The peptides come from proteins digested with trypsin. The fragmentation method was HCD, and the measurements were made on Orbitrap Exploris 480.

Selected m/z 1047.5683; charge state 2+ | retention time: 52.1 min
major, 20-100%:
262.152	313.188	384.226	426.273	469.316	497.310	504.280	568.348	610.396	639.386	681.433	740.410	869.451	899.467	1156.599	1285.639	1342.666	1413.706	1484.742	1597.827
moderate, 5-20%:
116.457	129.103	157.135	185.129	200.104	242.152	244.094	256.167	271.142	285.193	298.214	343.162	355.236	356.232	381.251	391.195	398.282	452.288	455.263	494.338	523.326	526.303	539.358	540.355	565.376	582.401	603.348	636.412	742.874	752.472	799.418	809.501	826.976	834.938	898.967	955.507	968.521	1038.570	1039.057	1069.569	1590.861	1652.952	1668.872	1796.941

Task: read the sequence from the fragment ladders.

The 2+ precursor at m/z 1047.5683 corresponds to a neutral mass of 2093.122 Da.

y ladder as read from the C-terminus, with water plus a proton (19.018) as the base:
y2 262.152: +243.134 = a gap consistent with D + K, or R + S
y3 391.195: +129.043 = E
y4 504.280: +113.085 = L/I
y5 603.348: +99.068 = V
y6 740.410: +137.062 = H
y7 869.451: +129.041 = E
y8 968.521: +99.070 = V
y9 1069.569: +101.048 = T
y10 1156.599: +87.030 = S
y11 1285.639: +129.040 = E
y12 1342.666: +57.027 = G
y13 1413.706: +71.040 = A
y14 1484.742: +71.036 = A
y15 1597.827: +113.085 = L/I
y16 1668.872: +71.045 = A
Last y -> MH+ (whole peptide): 425.26 = residues left unassigned

b ions in order from the N-terminus, measured from a proton (1.007):
b2 185.129: +184.122 = a gap consistent with A + L/I
b3 298.214: +113.085 = L/I
b4 355.236: +57.022 = G
b5 426.273: +71.037 = A
b6 497.310: +71.037 = A
b7 610.396: +113.086 = L/I
b8 681.433: +71.037 = A
b9 752.472: +71.039 = A
b 1590.861: +838.389 = residues left unassigned

That gives {184.122}LGAALAAGESTVEHVLE{243.134}; these steps do not settle the rest. Mass does not tell L from I, so L stands for either.

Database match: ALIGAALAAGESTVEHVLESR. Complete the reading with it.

AL weighs 184.121, for the gap of 184.122.
SR weighs 243.133, for the gap of 243.134.
Calculated mass 2093.112 Da; observed 2093.122 Da.

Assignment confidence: 99%
Annotated peaks:
* 157.135 = a2
* 185.129 = b2
* 200.104 = internal GAA
* 242.152 = internal IGA
* 256.167 = internal AAL
* 262.152 = y2
* 298.214 = b3
* 313.188 = internal IGAA
* 355.236 = b4
* 391.195 = y3
* 426.273 = b5
* 469.316 = a6
* 497.310 = b6
* 504.280 = y4
* 582.401 = a7
* 603.348 = y5
* 610.396 = b7
* 681.433 = b8
* 740.410 = y6
* 742.874 = y14^2
* 752.472 = b9
* 799.418 = y15^2
* 834.938 = y16^2
* 869.451 = y7
* 898.967 = y18^2
* 899.467 = y18^2 iso1
* 955.507 = y19^2
* 968.521 = y8
* 1038.570 = p-18^2
* 1039.057 = p-17^2
* 1069.569 = y9
* 1156.599 = y10
* 1285.639 = y11
* 1342.666 = y12
* 1413.706 = y13
* 1484.742 = y14
* 1590.861 = b17
* 1597.827 = y15
* 1668.872 = y16